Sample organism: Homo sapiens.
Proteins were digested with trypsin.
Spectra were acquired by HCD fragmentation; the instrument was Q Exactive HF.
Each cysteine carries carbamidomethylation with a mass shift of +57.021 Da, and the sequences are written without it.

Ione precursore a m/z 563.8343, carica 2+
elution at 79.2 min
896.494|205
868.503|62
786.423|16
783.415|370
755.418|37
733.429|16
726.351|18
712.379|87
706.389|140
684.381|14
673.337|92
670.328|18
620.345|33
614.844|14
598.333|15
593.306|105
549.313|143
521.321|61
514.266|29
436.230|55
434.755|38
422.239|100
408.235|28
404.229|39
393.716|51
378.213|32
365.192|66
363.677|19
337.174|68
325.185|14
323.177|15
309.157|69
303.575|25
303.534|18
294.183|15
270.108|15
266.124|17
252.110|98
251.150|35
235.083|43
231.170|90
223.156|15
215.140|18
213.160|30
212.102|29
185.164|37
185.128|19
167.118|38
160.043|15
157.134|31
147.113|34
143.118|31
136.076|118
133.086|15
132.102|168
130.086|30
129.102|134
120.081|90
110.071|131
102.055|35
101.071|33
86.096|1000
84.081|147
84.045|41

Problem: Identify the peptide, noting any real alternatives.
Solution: GLQHLYALVL
P(correct): 0.99
Not ruled out: -

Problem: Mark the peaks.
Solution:
84.045 imm Q-17
86.096 imm L/I
101.071 imm Q
110.071 imm H
132.102 y1
136.076 imm Y
143.118 a2
157.134 int AL-28
185.128 int AL
213.160 y2-18
223.156 int HL-28
231.170 y2
251.150 int HL
266.124 int QH
408.235 a4
436.230 b4
521.321 a5
549.313 b5
684.381 a6
712.379 b6
755.418 a7
783.415 b7
868.503 a8
896.494 b8

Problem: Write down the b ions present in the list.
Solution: b4, b5, b6, b7 and b8.

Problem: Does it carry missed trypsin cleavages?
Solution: No.